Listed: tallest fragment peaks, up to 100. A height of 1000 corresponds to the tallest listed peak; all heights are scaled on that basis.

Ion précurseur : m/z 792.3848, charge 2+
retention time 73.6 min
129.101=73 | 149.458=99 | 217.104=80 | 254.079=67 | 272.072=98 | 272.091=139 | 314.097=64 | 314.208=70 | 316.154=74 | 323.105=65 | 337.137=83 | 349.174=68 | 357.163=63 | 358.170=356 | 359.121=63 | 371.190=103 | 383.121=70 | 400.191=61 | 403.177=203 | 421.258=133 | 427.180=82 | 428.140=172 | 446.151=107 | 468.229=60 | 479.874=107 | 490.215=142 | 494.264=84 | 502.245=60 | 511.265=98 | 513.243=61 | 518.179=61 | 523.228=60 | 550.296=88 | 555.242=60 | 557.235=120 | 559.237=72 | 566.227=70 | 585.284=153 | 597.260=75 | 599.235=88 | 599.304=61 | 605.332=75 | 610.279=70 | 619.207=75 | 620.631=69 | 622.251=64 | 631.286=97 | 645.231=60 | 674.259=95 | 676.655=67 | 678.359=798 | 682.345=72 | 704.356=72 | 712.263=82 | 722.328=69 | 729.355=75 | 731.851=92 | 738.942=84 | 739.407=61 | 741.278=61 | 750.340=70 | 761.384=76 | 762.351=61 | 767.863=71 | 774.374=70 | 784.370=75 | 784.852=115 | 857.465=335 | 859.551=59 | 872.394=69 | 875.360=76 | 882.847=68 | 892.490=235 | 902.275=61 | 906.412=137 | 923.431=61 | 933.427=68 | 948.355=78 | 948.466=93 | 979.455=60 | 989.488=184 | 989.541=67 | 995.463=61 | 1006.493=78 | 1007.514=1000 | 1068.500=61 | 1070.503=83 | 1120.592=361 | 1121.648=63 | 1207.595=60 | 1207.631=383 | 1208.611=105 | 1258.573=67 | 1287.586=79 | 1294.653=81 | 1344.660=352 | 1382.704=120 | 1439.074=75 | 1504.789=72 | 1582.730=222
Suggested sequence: DSSSSLDTIQEFVR, probability 0.99
Formula: C66H106N18O27
Mass error: +4.8 ppm
Intensity explained: 35%
Backbone bonds with an ion: 8 of 13
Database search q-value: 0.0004
Measured neutral mass: 1582.755 Da
Peak assignments:
272.091 b3-H2O
359.121 b4-H2O
371.190 int(IQE)
421.258 y3
446.151 b5-H2O
550.296 y4
559.237 b6-H2O
674.259 b7-H2O
678.359 y5
682.345 y12-H2O^2
892.490 y7
906.412 b9
989.488 y8-H2O
1007.514 y8
1120.592 y9
1207.631 y10
1294.653 y11

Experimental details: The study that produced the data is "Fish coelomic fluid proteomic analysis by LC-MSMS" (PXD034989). Digest: trypsin. The measurements were made on timsTOF Pro.